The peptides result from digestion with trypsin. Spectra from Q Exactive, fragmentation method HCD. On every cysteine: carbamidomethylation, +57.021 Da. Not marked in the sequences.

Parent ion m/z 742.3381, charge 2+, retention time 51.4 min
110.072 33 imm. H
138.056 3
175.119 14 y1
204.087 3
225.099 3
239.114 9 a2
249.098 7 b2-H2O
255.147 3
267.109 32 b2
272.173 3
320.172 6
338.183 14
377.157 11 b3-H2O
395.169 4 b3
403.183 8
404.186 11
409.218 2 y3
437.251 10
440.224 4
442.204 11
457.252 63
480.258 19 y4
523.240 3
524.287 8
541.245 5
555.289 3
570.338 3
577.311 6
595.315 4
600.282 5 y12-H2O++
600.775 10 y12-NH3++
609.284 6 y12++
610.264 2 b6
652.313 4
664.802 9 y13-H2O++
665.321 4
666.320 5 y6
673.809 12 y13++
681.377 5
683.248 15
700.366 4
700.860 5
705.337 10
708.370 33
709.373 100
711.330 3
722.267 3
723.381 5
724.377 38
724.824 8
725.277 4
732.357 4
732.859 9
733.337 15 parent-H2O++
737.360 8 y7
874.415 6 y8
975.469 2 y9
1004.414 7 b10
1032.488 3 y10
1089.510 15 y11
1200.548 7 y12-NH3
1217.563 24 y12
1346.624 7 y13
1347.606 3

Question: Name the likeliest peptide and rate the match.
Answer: HEQGGTHAADAYAR (confidence 0.98)

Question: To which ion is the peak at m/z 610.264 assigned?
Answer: The peak at m/z 610.264 comes from b6, that is, the first 6 residues (HEQGGT), charge 1+.

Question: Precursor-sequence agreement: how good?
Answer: The calculated m/z is 742.3373, so the error is +1.1 ppm.

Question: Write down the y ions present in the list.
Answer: y1, y3, y4, y6, y7, y8, y9, y10, y11, y12 and y13.